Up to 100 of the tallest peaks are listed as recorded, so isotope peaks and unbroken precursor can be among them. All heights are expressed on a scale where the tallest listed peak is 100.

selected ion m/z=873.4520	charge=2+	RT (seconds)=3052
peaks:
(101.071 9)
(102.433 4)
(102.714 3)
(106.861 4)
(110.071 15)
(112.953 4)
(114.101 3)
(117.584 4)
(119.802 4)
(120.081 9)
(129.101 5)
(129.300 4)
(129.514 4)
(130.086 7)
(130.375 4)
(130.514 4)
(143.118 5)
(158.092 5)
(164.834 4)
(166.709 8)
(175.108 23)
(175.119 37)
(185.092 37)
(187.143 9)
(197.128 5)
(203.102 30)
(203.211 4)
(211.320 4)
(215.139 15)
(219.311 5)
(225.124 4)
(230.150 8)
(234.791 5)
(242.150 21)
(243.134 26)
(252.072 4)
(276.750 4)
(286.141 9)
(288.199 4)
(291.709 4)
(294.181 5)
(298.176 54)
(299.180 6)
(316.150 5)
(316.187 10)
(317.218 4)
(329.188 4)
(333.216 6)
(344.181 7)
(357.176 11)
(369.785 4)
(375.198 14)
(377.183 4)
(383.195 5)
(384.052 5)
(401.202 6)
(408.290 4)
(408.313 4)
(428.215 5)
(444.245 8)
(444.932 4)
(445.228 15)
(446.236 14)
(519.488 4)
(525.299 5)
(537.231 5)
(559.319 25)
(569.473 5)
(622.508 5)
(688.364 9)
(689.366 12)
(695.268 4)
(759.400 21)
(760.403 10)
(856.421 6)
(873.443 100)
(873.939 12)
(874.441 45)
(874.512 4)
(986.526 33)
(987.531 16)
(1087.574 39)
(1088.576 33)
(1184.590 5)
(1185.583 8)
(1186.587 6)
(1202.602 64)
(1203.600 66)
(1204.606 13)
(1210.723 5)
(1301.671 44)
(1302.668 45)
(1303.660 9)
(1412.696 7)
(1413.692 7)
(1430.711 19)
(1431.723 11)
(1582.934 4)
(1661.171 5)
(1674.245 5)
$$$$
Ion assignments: y(1) = 175.119, y(3) = 375.198, y(5) = 559.319, y(6) = 688.364, y(7) = 759.400, y(9) = 986.526, y(10) = 1087.574, y(11) = 1202.602, y(12) = 1301.671, y(13) = 1430.711, b(2) = 203.102, b(3) = 316.187, b(4) = 445.228, y(1)-NH3 = 158.092, y(8)-H2O++ = 428.215, y(11)-H2O = 1184.590, y(11)-NH3 = 1185.583, y(13)-H2O = 1412.696, y(13)-NH3 = 1413.692, b(2)-H2O = 185.092, b(3)-H2O = 298.176, b(8)-NH3 = 856.421, a(2) = 175.108, int TL-CO = 187.143, int TL-H2O = 197.128, int TL = 215.139, int LQ[Deamidated] = 243.134, int VDT = 316.150, int TLQ[Deamidated] = 344.181, b(3)-H2O M+1 = 299.180, y(7) M+1 = 760.403, y(9) M+1 = 987.531, y(10) M+1 = 1088.576, y(11)-NH3 M+1 = 1186.587, y(11) M+1 = 1203.600, y(11) M+2 = 1204.606, y(12) M+1 = 1302.668, y(13) M+1 = 1431.723
Match: TTLQ[Deamidated]VDTLNAELAAER [secure, 99%]
Mods: deamidation on Q4; Theoretical neutral mass: 1744.8843 Da; Precursor mass error: +2.9 ppm; Source protein: Myosin-10 (MYH10, P35580); Residues: 1762-1777; Neutral mass: 1744.889 Da; Order taken from the database: L8-N9, L12-A13, A14-E15

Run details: Sample from Homo sapiens. Conditions of this sample: clinical group: histologically normal; time: adult; material: lung; extract: basic reversed-phase peptide fractionation; method: basic reversed-phase fractionation, LTQ Orbitrap Velos; fraction: 04. The proteins had been digested by trypsin. Fragmented by HCD.